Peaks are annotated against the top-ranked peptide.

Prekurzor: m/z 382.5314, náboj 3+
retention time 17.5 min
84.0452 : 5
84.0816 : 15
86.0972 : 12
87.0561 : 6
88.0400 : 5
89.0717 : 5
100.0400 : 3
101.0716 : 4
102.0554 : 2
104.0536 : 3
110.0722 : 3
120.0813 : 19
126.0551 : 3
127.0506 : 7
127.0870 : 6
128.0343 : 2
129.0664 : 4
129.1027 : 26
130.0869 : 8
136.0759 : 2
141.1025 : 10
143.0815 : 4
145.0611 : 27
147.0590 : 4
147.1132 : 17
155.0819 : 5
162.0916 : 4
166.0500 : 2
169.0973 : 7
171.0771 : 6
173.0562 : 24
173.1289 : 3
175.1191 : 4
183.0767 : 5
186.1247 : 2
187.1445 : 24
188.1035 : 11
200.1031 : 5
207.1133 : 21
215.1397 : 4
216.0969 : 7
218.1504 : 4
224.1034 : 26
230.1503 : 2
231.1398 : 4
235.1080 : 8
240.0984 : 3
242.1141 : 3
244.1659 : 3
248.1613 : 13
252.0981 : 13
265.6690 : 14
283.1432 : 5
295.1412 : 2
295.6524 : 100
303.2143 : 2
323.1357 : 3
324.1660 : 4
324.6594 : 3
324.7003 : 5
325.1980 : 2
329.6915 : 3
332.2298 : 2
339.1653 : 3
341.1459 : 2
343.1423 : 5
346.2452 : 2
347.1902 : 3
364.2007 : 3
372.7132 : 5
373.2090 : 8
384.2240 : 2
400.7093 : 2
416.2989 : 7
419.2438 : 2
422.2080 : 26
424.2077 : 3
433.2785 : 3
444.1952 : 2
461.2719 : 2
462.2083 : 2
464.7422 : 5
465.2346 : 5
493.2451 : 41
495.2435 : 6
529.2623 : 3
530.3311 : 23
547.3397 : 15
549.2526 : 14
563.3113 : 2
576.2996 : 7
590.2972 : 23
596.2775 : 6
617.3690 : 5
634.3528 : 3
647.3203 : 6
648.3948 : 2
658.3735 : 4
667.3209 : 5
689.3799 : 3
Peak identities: 147.1132 [y1 +K], 218.1504 [y2 +A], 346.2452 [y3 +K], 461.2719 [y4 +D], 231.1398 [y4^2], 576.2996 [y5 +D], 689.3799 [y6 +I], 200.1031 [b2 +AQ], 129.1027 [y1-18], 130.0869 [y1-17], 400.7093 [y7-18^2], 464.7422 [y8-18^2], 465.2346 [y8-17^2], 529.2623 [y9-17^2], 183.0767 [b2-17], 84.0452 [E-18 immonium], 84.0816 [K-17 immonium], 86.0972 [L/I immonium], 88.0400 [D immonium], 101.0716 [Q immonium], 102.0554 [E immonium]
Sequence: AQQEIDDKAK (90%)
Mods: none | Calculated monoisotopic mass: 1144.5724 Da | Backbone bonds with an ion: 7 of 9 | Protein match: NAD(P)-binding domain-containing protein (Esi_0120_0054, D7FIH3) | Location: 714-723 | Protein's organism: Ectocarpus siliculosus | Precursor neutral mass: 1144.572 Da | Order not fixed by the main ion series: A1-Q2, Q3-E4

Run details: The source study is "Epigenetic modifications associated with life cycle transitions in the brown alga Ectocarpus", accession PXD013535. The sample analysed here came from Ectocarpus siliculosus. Sample details: strain: Ec32; material: histones from isolated nuclei; extract: acid-extracted histones, SDS-PAGE gel band, protease digest. The proteins were cleaved with trypsin. The measurements used Q Exactive HF-X as the mass spectrometer and HCD for fragmentation.